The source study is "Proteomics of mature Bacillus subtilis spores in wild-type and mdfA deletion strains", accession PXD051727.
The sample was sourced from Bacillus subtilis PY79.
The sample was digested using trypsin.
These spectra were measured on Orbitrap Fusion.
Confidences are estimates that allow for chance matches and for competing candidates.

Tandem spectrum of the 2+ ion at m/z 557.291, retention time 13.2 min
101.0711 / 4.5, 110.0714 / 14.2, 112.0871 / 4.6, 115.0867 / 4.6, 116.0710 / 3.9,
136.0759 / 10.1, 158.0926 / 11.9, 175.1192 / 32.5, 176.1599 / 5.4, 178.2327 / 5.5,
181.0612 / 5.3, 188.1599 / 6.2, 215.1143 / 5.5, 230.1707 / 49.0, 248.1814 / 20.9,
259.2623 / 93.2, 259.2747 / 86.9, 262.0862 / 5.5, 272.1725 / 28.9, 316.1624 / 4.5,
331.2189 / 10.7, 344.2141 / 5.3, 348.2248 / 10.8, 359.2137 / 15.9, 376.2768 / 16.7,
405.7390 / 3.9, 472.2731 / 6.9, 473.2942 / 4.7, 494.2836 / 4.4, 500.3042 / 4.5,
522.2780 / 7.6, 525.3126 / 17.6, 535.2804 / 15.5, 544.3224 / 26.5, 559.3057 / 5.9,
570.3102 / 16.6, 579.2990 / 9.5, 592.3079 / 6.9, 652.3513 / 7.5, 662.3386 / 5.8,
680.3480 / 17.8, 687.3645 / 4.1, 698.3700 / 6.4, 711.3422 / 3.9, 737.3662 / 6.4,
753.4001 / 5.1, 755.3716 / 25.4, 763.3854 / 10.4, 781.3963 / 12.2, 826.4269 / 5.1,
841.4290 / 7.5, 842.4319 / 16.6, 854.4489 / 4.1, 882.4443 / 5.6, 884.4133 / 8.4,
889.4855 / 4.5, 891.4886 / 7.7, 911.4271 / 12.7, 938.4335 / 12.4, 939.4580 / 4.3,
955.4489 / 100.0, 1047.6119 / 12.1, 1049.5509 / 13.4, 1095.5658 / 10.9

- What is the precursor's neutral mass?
  1112.567 Da [(m/z − 1.00728) × 2].

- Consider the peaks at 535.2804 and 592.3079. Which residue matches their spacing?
  Between the peaks lies a gap of 57.0275, matching glycine (G), for which the residue mass is 57.0215.

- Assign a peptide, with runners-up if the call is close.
  (tmt)-EYGTTTGR
Reliability: confident, 99%

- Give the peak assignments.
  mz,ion
112.0871,immonium R-NH3
136.0759,immonium Y
158.0926,y1-NH3+
175.1192,y1+
215.1143,y2-NH3+
230.1707,cleaved tag
316.1624,y3-NH3+
331.2189,a1+
359.2137,b1+
494.2836,a2+
522.2780,b2+
535.2804,y5+
579.2990,b3+
592.3079,y6+
652.3513,a4+
662.3386,b4-H2O+
680.3480,b4+
737.3662,y7-H2O+
753.4001,a5+
755.3716,y7+
763.3854,b5-H2O+
781.3963,b5+
854.4489,a6+
882.4443,b6+
939.4580,b7+

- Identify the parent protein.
  Adenylosuccinate synthetase (purA, P29726), residues 295 to 302.

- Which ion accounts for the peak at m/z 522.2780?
  The annotation at m/z 522.2780 is b2+, which stands for the first 2 residues (EY), charge 1+.